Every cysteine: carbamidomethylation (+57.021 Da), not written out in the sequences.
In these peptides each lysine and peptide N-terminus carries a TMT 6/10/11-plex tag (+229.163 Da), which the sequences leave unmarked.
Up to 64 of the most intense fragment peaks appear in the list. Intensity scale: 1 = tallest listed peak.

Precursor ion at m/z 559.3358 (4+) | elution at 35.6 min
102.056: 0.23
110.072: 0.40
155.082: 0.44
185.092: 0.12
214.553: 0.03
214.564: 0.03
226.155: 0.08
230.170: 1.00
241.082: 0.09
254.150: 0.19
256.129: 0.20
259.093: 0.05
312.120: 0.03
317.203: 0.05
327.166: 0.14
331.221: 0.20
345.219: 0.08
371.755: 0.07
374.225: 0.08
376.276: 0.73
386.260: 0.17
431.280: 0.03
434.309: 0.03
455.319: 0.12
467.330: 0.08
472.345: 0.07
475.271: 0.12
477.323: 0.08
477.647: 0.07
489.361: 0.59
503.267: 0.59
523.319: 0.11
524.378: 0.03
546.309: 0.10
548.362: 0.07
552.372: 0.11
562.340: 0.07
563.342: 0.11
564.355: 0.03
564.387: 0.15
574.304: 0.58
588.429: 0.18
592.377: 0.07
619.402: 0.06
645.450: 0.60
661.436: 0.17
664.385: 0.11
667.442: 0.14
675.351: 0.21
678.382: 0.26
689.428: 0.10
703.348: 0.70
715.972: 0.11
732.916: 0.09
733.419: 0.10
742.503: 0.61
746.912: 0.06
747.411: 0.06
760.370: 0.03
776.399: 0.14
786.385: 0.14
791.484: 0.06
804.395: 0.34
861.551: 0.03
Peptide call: SGEAETPPKHPGVLK, 99%
Modified residues: only the fixed ones
Precursor error: +4.6 ppm
Cleavages seen: 13 of 14
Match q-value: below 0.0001
From protein: BAG family molecular chaperone regulator 3 (Bag3, Q9JLV1)
Precursor neutral mass: 2233.314 Da
Peak assignments:
102.056  imm. E
110.072  imm. H
155.082  PG internal
230.170  cleaved tag
254.150  PGV internal
317.203  b1
371.755  y5++
374.225  b2
376.276  y1
455.319  PK internal
475.271  a3
477.647  y9+++
489.361  y2
503.267  b3
546.309  a4
552.372  PPK internal
574.304  b4
588.429  y3
592.377  PKH internal
645.450  y4
667.442  y8++
675.351  a5
678.382  b9++
689.428  PPKH internal
703.348  b5
715.972  y9++
742.503  y5
746.912  b10++
747.411  b10++ isotope
776.399  a6
786.385  b6-H2O
804.395  b6

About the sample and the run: The sample analysed here came from Mus musculus. Sample conditions: material: skeletal muscle. The proteins were cleaved with trypsin. Which instrument? Q Exactive HF.